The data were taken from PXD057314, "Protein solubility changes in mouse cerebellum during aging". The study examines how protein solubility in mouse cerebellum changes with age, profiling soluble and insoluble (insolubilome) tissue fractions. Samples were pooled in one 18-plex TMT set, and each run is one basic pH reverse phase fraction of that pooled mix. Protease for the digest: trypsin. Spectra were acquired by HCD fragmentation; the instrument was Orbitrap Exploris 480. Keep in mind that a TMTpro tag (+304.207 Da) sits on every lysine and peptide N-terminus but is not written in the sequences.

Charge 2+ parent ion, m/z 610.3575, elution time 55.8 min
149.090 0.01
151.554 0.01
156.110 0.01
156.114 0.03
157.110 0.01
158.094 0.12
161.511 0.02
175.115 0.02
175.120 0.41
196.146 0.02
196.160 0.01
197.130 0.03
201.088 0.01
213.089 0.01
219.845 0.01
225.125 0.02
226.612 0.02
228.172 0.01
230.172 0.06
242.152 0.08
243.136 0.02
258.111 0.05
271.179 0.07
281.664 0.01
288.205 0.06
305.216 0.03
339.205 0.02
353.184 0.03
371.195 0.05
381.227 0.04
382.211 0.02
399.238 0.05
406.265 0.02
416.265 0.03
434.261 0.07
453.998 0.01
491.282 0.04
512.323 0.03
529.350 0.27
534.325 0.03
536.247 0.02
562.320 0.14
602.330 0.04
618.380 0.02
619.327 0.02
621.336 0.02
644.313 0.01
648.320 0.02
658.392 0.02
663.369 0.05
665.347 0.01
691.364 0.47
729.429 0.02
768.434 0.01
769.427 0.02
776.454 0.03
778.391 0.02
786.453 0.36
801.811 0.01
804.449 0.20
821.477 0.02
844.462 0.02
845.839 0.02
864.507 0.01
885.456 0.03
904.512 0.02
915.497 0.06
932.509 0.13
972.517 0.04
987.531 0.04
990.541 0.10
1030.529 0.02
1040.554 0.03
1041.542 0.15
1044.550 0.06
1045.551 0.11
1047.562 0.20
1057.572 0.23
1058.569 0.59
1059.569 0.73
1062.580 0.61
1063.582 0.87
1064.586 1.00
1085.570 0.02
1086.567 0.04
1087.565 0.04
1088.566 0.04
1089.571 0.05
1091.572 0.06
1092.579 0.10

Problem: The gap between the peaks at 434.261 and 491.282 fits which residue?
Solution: gap=57.021; residue=glycine (G); residue mass=57.021

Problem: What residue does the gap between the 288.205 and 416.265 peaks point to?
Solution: The spacing comes out at 128.060. That corresponds to glutamine (Q), residue mass 128.059.

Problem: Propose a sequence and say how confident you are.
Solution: EGAELQLR
Conf.: 99%

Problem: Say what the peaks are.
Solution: y1-H2O = 157.110 | y1-NH3 = 158.094 | y1 = 175.120 | int(GAE) = 258.111 | y2-NH3 = 271.179 | y2 = 288.205 | tag ion = 305.216 | int(ELQ-H2O) = 353.184 | int(ELQ) = 371.195 | y3-NH3 = 399.238 | a1 = 406.265 | y3 = 416.265 | b1 = 434.261 | b2 = 491.282 | y4-NH3 = 512.323 | y4 = 529.350 | a3 = 534.325 | b3 = 562.320 | y5 = 658.392 | a4 = 663.369 | b4 = 691.364 | y6 = 729.429 | y7-NH3 = 769.427 | a5 = 776.454 | y7 = 786.453 | b5 = 804.449 | a6 = 904.512 | b6 = 932.509